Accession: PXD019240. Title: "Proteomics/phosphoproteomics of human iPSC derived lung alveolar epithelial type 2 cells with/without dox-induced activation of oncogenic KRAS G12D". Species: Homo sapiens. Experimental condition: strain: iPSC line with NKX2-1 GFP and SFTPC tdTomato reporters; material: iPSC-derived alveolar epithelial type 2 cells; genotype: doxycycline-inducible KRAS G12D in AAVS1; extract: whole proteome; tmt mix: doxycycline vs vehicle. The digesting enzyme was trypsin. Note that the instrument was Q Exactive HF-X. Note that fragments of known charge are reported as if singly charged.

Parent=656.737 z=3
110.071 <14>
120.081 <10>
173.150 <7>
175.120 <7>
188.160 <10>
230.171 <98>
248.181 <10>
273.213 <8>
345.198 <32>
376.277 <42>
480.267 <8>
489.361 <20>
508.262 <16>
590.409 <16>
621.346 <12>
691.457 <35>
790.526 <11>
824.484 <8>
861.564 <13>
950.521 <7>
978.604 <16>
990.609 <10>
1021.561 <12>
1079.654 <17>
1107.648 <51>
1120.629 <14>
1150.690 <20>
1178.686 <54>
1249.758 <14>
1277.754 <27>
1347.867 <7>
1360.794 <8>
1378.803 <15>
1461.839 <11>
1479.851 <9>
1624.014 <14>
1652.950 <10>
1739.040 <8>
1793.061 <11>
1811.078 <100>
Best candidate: [+229.1629]-DYLK[+229.1629]EAVTTLK[+229.1629] (0.99)
Theoretical neutral mass: 1967.1912 Da | Explained intensity: 71% | Bonds covered: 10 of 10 | From protein: Leucine-rich PPR motif-containing protein, mitochondrial (LRPPRC, P42704) | Protein positions: 1118-1128 | Protein's organism: Homo sapiens
Fragment annotation:
230.171	tag ion
345.198	b1+
376.277	y1+
480.267	a2+
489.361	y2+
508.262	b2+
590.409	y3+
621.346	b3+
691.457	y4+
790.526	y5+
861.564	y6+
978.604	b4+
990.609	y7+
1079.654	a5+
1107.648	b5+
1150.690	a6+
1178.686	b6+
1249.758	a7+
1277.754	b7+
1347.867	y8+
1360.794	b8-H2O+
1378.803	b8+
1461.839	b9-H2O+
1479.851	b9+
1624.014	y10+